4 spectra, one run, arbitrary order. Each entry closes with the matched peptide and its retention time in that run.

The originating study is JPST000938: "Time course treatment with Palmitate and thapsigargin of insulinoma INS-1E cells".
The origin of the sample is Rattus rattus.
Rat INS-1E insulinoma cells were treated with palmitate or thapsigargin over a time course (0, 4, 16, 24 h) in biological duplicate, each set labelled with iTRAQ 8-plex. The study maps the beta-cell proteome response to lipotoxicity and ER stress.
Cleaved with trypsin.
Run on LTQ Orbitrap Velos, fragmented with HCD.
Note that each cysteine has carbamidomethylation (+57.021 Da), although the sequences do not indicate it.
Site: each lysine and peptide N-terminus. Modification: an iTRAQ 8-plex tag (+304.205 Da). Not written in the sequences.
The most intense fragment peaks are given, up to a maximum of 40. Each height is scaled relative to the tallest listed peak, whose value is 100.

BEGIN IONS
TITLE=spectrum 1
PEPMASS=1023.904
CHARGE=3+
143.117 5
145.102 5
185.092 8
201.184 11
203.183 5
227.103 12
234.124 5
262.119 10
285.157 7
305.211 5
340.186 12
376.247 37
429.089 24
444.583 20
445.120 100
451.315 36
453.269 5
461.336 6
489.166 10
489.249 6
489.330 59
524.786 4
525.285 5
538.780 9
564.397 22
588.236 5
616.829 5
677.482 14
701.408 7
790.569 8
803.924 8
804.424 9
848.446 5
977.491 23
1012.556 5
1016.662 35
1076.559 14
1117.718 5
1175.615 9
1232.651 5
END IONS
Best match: ALPDM[Oxidation]EVVGLNFSSATTPELLLK
Conf.: 99%
Marked peaks: 489.330 [b2], 376.247 [b1], 451.315 [y1], 1016.662 [y6], 977.491 [b6], 564.397 [y2], 677.482 [y3], 1076.559 [b7], 340.186 [PEL internal], 227.103 [PE internal], 489.166 [PDM[Oxidation]E internal], 262.119 [NF internal], 1175.615 [b8], 790.569 [y4], 701.408 [b4], 285.157 [GLN internal], 461.336 [a2], 1232.651 [b9], 848.446 [b5], 1117.718 [y7], 305.211 [tag ion], 1012.556 [b7-CH4SO], 453.269 [PELL internal], 234.124 [NF-CO internal], 588.236 [PDM[Oxidation]EV internal]
Recorded at 61.1 min

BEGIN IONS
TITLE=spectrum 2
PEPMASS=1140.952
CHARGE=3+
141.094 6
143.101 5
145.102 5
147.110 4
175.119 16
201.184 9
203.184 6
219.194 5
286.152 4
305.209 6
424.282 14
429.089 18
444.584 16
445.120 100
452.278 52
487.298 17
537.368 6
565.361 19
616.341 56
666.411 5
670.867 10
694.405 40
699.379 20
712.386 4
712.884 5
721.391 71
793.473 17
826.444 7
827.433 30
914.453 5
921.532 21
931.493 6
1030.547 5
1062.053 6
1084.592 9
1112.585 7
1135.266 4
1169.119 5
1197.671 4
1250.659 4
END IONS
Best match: FLEVQYLTGGLIEPDTPGRVSLDEALQR
Conf.: 99%
Marked peaks: 721.391 [y13(2+)], 616.341 [y5], 452.278 [b1], 694.405 [b3], 827.433 [y15(2+)], 921.532 [b5], 565.361 [b2], 487.298 [y4], 793.473 [b4], 175.119 [y1], 424.282 [a1], 670.867 [y12(2+)], 1084.592 [b6], 826.444 [y7-H2O], 1112.585 [y21(2+)], 537.368 [a2], 1062.053 [y20(2+)], 305.209 [tag ion], 931.493 [y8], 712.884 [y13-NH3(2+)], 1030.547 [y9], 1169.119 [y22(2+)], 914.453 [y8-NH3], 666.411 [a3], 1197.671 [b7], 712.386 [y13-H2O(2+)], 1135.266 [parent-NH3(3+)], 286.152 [y2-NH3], 1250.659 [y23(2+)]
Recorded at 64.2 min

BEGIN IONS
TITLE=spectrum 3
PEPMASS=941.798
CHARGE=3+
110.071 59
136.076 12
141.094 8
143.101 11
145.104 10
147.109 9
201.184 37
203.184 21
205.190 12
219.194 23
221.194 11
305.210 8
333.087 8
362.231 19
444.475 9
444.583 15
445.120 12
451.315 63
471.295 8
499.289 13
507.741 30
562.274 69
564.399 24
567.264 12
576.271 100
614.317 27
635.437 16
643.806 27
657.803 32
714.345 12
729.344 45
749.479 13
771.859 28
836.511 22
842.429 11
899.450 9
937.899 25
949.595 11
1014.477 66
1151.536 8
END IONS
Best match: GHDDLGDHYLDCGDLSNALK
Conf.: 99%
Marked peaks: 576.271 [b8(2+)], 1014.477 [b7], 451.315 [y1], 110.071 [imm. H], 729.344 [b4], 657.803 [b9(2+)], 507.741 [b7(2+)], 771.859 [b11(2+)], 614.317 [b3], 937.899 [b14(2+)], 564.399 [y2], 836.511 [y5], 362.231 [b1], 635.437 [y3], 749.479 [y4], 499.289 [b2], 136.076 [imm. Y], 714.345 [b10(2+)], 567.264 [b8-H2O(2+)], 842.429 [b5], 949.595 [y6], 899.450 [b6], 1151.536 [b8], 305.210 [tag ion], 333.087 [DCG internal], 471.295 [a2]
Recorded at 45.3 min

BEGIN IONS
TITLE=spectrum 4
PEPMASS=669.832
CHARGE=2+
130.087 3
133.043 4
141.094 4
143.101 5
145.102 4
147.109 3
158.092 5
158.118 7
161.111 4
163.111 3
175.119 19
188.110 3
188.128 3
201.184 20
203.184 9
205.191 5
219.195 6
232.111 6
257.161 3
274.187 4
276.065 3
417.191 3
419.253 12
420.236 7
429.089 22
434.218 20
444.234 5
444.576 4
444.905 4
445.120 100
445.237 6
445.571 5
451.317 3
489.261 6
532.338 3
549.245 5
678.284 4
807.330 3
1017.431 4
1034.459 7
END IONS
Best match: NLEEDCVR
Conf.: 99%
Marked peaks: 434.218 [y3], 175.119 [y1], 419.253 [b1], 549.245 [y4], 158.092 [y1-NH3], 133.043 [imm. C(cam)], 678.284 [y5], 274.187 [y2], 532.338 [b2], 417.191 [y3-NH3], 807.330 [y6], 257.161 [y2-NH3]
Recorded at 19.0 min